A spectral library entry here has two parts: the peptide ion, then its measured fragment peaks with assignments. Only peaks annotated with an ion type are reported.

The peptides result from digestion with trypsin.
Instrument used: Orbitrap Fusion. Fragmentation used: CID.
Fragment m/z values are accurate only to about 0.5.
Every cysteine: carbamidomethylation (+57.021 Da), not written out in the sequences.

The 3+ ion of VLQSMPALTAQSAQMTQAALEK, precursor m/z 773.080
- (389.34, 28) [y_3]
- (460.27, 13) [y_4]
- (510.49, 12) [y_9^2]
- (531.32, 21) [y_5 or a_5]
- (559.31, 33) [b_5]
- (560.34, 12) [b_5 13C]
- (659.55, 21) [y_6]
- (727.41, 17) [b_7]
- (760.58, 30) [y_7]
- (880.39, 100) [y_17^2]
- (891.53, 21) [y_8]
- (1053.40, 14) [y_20^2]
Match confidence: 99%